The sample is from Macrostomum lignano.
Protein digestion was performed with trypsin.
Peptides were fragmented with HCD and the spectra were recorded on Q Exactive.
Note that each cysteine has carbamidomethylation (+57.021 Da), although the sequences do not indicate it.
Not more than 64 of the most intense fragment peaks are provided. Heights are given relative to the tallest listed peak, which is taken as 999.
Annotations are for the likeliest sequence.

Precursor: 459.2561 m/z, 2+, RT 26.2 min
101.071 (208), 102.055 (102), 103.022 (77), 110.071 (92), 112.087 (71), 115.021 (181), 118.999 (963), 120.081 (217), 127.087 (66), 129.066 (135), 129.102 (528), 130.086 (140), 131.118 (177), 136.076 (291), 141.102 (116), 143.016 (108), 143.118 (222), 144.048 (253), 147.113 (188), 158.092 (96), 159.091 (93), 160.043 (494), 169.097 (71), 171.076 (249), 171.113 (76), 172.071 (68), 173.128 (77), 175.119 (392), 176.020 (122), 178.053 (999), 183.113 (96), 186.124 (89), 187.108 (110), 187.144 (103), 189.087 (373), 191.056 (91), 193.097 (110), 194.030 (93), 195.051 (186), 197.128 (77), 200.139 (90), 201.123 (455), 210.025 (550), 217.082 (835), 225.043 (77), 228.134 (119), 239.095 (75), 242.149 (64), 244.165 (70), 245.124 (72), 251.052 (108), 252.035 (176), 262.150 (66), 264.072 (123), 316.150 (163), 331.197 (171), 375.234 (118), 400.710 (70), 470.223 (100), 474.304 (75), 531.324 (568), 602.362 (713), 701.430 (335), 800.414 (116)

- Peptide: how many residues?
  Length: 9 residues.

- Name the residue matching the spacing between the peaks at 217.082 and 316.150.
  The distance between the peaks is 99.068, which fits the residue mass of valine (V), 99.068.

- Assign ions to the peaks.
  immonium R-NH3 at 112.087; y1-NH3 at 158.092; y1 at 175.119; a2 at 189.087; b2 at 217.082; internal VAG at 228.134; y2-NH3 at 245.124; y2 at 262.150; b3 at 316.150; y3 at 375.234; y4 at 474.304; y5 at 531.324; y6 at 602.362; y7 at 701.430

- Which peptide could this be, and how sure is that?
  TDVAGVISR (99%)

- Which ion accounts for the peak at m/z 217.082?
  You are looking at b2 at m/z 217.082, which corresponds to the first 2 residues (TD), charge 1+.

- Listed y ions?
  y1, y2, y3, y4, y5, y6 and y7.

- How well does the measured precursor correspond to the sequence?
  The mass error is -0.2 ppm, as the calculated m/z is 459.2562.

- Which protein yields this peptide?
  UPAR/Ly6 domain-containing protein (BOX15_Mlig028996g2, A0A267E0Q9), residues 73 to 81.